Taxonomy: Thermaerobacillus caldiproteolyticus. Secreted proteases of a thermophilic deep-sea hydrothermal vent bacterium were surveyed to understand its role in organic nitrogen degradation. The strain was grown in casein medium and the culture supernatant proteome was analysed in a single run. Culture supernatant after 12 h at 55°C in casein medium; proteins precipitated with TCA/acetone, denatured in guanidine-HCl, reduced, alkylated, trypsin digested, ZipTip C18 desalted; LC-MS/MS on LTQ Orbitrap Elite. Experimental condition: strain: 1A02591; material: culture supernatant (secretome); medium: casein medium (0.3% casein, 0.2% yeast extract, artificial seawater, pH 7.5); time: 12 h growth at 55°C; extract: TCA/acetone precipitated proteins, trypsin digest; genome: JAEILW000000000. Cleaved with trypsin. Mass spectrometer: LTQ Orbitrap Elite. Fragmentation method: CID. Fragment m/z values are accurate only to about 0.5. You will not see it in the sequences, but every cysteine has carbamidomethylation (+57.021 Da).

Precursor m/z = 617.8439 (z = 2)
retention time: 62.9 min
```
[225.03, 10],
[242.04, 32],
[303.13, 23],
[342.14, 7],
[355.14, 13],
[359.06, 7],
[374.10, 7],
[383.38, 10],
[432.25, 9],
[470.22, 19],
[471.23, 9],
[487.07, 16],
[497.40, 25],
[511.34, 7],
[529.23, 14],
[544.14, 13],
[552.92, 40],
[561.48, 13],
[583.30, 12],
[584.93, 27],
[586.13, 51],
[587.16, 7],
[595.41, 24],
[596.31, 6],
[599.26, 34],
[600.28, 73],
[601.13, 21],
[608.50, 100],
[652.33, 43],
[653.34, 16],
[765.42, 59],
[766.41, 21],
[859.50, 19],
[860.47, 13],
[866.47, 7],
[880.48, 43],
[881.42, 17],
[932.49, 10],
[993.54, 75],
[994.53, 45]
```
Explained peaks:
y2 +KR 303.13
y3 +E 432.25
y4 +Y 595.41
y5 +G 652.33
y6 +L 765.42
y6^2 383.38
y7 +D 880.48
y8 +L 993.54
y8^2 497.40
y9^2 +Q 561.48
b2 +LQ 242.04
b3 +L 355.14
b4 +D 470.22
b5 +L 583.30
b8 +GYE 932.49
y6-H2O^2 374.10
b2-NH3 225.03
parent-H2O^2 608.50
y4+i 596.31
y5+i 653.34
y6+i 766.41
y7+i 881.42
y8+i 994.53
Proposed sequence: LQLDLGYEKR 0.99
Molecular formula: C55H91N15O17
Error: +1.2 ppm
Cleavages seen: 8 of 9
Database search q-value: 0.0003
Taxon: Thermaerobacillus caldiproteolyticus
Observed mass: 1233.673 Da
Order taken from the database: K9-R10